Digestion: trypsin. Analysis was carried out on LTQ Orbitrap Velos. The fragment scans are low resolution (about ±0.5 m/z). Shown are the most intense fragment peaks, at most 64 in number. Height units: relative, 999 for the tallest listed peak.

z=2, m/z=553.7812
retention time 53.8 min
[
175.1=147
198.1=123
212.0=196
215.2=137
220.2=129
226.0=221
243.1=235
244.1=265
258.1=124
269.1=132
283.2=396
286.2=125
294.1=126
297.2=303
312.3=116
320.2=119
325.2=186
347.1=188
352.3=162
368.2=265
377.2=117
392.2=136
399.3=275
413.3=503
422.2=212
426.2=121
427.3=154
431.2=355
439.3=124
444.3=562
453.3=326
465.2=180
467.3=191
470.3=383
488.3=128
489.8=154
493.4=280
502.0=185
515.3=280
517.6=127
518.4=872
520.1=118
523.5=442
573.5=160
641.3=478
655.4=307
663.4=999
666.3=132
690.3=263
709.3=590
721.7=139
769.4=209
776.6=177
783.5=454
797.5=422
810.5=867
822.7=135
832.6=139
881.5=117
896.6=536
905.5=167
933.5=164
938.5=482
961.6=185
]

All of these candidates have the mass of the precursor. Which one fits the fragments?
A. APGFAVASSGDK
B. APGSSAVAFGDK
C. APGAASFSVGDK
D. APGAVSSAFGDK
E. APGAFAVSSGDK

E
Matching b and y ions: 7 for A, 5 for B, 7 for C, 8 for D and 10 for E.

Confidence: 99%
What each peak is: 198.1: a3, 226.0: b3, 297.2: b4, 426.2: b5-H2O, 444.3: b5, 493.4: y5, 515.3: b6, 518.4: y11^2+, 663.4: y7, 810.5: y8, 881.5: y9, 938.5: y10